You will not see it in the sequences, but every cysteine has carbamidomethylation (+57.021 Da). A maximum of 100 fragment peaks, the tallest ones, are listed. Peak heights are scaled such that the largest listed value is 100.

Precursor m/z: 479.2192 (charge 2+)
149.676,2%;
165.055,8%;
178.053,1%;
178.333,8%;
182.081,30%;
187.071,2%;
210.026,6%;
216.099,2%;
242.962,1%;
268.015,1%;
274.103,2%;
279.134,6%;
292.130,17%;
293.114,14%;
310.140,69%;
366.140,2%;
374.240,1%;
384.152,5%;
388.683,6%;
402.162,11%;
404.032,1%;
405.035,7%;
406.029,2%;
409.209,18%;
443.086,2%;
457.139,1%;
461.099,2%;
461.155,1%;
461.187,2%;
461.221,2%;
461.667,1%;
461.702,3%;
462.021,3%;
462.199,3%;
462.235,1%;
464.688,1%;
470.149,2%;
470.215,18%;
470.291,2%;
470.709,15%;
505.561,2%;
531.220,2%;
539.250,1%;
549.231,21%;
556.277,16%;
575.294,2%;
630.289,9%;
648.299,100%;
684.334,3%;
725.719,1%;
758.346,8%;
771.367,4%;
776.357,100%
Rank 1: DASQFVQY
Estimated confidence: firm
Mods: none
Formula: C43H60N10O15
Error: -0.1 ppm
Explained intensity: 85%
Bond coverage: 6 of 7
From protein: Aminomethyltransferase (gcvT, P64224)
Taxon: Staphylococcus aureus
Observed mass: 956.424 Da
Termini: one end was not made by the enzyme
Residues whose order the peaks leave open: D1-A2
Annotated peaks:
  182.081 y_1+
  187.071 b_2+
  216.099 internal-SQ
  274.103 b_3+
  292.130 y_2-H2O+
  293.114 y_2-NH3+
  310.140 y_2+
  384.152 b_4-H2O+
  402.162 b_4+
  409.209 y_3+
  462.235 internal-SQFV
  470.215 prec-H2O++
  470.709 prec-NH3++
  531.220 b_5-H2O+
  539.250 y_4-NH3+
  549.231 b_5+
  556.277 y_4+
  630.289 b_6-H2O+
  648.299 b_6+
  684.334 y_5+
  758.346 b_7-H2O+
  771.367 y_6+
  776.357 b_7+

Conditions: The biological source of the sample is Staphylococcus aureus. The sample: strain: USA300 JE2; material: cells; medium: tryptic soy agar with 100 mM MgCl2; time: 24 h growth; extract: streptavidin enrichment of probe-labelled proteins. Digestion enzyme: trypsin. Fragmentation: CID; instrument: LTQ Orbitrap.